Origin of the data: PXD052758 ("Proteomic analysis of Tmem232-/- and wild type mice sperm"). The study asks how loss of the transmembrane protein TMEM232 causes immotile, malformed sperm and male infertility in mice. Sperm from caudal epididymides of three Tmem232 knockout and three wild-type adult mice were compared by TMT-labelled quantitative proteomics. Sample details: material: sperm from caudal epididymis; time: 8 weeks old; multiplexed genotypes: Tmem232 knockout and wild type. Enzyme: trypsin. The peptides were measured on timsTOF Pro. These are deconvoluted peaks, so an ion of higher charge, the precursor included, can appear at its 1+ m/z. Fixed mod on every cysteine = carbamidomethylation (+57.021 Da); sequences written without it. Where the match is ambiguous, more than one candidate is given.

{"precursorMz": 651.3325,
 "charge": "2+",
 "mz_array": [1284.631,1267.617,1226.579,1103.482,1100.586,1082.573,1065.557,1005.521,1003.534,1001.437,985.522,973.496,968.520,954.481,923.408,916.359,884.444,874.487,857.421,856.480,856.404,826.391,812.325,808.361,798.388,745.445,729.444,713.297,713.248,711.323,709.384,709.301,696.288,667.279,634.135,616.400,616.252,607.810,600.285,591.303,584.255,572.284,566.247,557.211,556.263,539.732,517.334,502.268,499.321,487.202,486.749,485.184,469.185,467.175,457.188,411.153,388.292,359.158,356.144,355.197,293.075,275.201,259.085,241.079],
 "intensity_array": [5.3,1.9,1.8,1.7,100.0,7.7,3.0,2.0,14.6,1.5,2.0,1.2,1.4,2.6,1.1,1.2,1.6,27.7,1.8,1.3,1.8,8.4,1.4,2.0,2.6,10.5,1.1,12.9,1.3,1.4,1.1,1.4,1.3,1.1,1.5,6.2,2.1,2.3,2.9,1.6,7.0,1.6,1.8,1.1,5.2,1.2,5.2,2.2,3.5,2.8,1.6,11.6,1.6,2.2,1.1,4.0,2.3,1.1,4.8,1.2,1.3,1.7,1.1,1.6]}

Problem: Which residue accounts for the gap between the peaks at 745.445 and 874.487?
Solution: A residue mass of 129.043, that of glutamate (E), matches the observed gap of 129.042.

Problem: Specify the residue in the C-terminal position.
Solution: K, that is, lysine.

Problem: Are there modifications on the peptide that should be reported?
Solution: No.

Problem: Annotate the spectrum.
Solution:
m/z 388.292: y3 +LKK
m/z 517.334: y4 +E
m/z 616.400: y5 +V
m/z 745.445: y6 +E
m/z 874.487: y7 +E
m/z 1003.534: y8 +E
m/z 502.268: y8²⁺
m/z 1100.586: y9 +P
m/z 607.810: y10²⁺ +N
m/z 557.211: b5
m/z 499.321: y4-H2O
m/z 856.480: y7-H2O
m/z 985.522: y8-H2O
m/z 1082.573: y9-H2O
m/z 411.153: b4-NH3
m/z 356.144: int. PEE
m/z 485.184: int. PEEE
m/z 487.202: int. EEEV
m/z 584.255: int. PEEEV
m/z 713.297: int. PEEEVE

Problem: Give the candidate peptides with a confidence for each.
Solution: SNPEEEVELKK
Confidence in the match: very strong
Other possibilities: none in contention

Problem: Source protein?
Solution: BAG family molecular chaperone regulator 1 (Bag1, Q60739), residues 232 to 242.

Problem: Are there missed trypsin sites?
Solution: Number missed: 1, directly after K10.

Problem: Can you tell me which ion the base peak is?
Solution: Ion: y9. m/z: 1100.586. Corresponds to the last 9 residues (PEEEVELKK), charge 1+.

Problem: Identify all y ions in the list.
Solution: y3, y4, y5, y6, y7, y8, y9 and y10.